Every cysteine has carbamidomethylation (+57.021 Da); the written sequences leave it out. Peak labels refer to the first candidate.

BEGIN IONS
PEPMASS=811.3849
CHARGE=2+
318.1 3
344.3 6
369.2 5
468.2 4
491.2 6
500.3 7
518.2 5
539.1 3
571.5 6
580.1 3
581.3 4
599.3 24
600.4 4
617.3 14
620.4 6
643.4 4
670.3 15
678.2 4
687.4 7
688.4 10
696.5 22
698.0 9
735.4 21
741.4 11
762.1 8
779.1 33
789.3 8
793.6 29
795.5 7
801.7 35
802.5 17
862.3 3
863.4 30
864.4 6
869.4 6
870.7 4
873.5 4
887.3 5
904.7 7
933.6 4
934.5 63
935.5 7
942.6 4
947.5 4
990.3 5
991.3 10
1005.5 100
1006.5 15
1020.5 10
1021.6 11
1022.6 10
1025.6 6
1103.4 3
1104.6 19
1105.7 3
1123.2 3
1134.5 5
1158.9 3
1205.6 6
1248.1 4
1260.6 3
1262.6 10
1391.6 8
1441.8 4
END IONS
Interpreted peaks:
ion	m/z
y8	1005.5
y7	934.5
y6	863.4
b6-H2O	599.3
y12++	696.5
y5	735.4
y9	1104.6
y8 iso1	1006.5
b7-H2O	670.3
b6	617.3
b8-H2O	741.4
y11	1262.6
b7	688.4
y12	1391.6
y13++	762.1
y7 iso1	935.5
b5-H2O	500.3
y10	1205.6
b9-H2O	869.4
y4	620.4
y6 iso1	864.4
y2	344.3
y3	491.2
b5	518.2
b6-H2O iso1	600.4
b13	1441.8
y9 iso1	1105.7
b12-H2O	1260.6
Matches:
1) VMEGTVAAQDEFYR(+6.02) (99%)
Mods: a heavy SILAC label on R14; Molecular formula: C64[13C]6H106N18O24S; Monoisotopic mass: 1620.7549 Da; Matched intensity: 60%; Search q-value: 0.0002; Residues the ladder does not order: none

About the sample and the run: The sample is from Homo sapiens. The sample: strain: Flp-In T-REx 293; material: cells; time: 3 h induction. Enzyme used for proteolysis: trypsin. Instrument for these spectra: LTQ Orbitrap Elite. Expect fragment mass errors of up to 0.5 m/z.